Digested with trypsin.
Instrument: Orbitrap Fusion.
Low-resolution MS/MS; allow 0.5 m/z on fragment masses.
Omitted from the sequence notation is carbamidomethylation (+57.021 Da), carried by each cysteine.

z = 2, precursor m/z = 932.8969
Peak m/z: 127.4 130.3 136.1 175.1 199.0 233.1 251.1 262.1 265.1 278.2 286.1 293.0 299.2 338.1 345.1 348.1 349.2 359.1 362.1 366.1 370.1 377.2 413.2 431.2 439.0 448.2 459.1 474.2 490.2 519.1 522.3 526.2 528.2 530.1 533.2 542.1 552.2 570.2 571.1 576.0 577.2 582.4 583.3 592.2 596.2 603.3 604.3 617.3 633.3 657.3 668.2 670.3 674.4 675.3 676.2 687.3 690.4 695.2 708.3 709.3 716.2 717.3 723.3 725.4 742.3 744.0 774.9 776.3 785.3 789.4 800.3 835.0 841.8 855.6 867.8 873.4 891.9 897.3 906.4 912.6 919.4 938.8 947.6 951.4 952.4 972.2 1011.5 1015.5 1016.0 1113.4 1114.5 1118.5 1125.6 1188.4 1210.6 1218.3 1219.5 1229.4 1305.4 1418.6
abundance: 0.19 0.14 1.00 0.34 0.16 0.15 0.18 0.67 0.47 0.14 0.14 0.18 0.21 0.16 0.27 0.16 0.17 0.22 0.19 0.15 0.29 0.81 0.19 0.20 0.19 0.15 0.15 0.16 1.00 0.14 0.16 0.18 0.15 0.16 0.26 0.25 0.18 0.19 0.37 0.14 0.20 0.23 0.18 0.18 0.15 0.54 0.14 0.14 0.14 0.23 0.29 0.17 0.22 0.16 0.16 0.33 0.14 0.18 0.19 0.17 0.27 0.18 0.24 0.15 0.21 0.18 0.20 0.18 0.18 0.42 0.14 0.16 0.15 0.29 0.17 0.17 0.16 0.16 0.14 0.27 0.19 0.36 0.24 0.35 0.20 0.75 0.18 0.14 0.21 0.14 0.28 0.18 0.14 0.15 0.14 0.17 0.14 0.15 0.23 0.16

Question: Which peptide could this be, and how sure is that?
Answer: {"YEDNDNYYNAIIDDK": "very strong"}

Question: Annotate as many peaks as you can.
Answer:
- y2, 262.1
- a2, 265.1
- b2, 293.0
- y3-H2O, 359.1
- y3, 377.2
- y4, 490.2
- b4, 522.3
- y5, 603.3
- y5+i, 604.3
- y6-NH3, 657.3
- y6, 674.4
- a6, 723.3
- b7-NH3, 897.3
- y8, 951.4
- y8+i, 952.4
- y9, 1114.5
- y10-H2O, 1210.6

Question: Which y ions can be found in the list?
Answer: y2, y3, y4, y5, y6, y8 and y9.

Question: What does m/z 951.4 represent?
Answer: The peak at m/z 951.4 is y8: the last 8 residues (YNAIIDDK), charge 1+.